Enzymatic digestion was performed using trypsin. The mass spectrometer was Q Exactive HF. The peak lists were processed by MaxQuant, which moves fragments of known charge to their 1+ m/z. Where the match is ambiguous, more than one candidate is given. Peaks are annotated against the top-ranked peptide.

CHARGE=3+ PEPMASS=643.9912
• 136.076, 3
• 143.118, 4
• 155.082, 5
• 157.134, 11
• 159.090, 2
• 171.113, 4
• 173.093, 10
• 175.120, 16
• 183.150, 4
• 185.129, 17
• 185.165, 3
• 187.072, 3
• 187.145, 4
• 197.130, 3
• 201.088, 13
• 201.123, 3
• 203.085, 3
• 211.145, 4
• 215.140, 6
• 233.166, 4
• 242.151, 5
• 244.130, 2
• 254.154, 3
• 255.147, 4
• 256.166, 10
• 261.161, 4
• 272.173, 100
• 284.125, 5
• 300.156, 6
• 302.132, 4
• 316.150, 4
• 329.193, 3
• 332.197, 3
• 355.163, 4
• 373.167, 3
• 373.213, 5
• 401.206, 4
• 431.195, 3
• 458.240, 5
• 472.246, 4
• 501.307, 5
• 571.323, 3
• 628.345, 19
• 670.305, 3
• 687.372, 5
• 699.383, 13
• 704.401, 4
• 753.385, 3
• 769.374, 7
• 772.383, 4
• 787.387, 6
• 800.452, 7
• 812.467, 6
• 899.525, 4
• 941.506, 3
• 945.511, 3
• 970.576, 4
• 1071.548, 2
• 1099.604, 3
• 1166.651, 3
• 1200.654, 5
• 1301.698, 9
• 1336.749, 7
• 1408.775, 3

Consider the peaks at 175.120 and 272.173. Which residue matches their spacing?
The residue matching the gap of 97.053 is proline (P), residue mass 97.053.

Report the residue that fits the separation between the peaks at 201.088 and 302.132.
Measured gap 101.044 versus residue mass 101.048: a match to threonine (T).

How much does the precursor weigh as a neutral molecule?
1928.952 Da, which is the difference m/z − 1.00728 multiplied by 3.

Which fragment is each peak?
175.120: y(1) +R; 272.173: y(2) +P; 458.240: y(4) +AD; 571.323: y(5) +L; 628.345: y(6) +G; 699.383: y(7) +A; 812.467: y(8) +L; 941.506: y(9) +E; 201.088: b(2) +AE; 302.132: b(3) +T; 472.246: b(5) +AV; 787.387: b(8) +SEV; 255.147: y(2)-NH3; 284.125: b(3)-H2O; 355.163: b(4)-H2O; 670.305: b(7)-H2O; 769.374: b(8)-H2O; 173.093: a(2); 143.118: AV-CO internal; 157.134: LA-CO internal; 171.113: AV internal; 185.129: LA internal; 187.072: AD internal; 203.085: MA internal; 242.151: LAG internal; 300.156: LAD internal; 316.150: VSE internal; 401.206: ETAV internal; 431.195: EVMA internal

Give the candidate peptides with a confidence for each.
{"AETAVSEVMAELAGLADPR": "99%"}

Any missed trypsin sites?
Missed sites: 0.

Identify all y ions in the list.
y1, y2, y4, y5, y6, y7, y8 and y9.

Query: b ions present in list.
b2, b3, b5 and b8.

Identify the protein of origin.
DNA alkylation repair enzyme (SRIMR7_04240, A0ABY3YTR1), residues 2 to 20.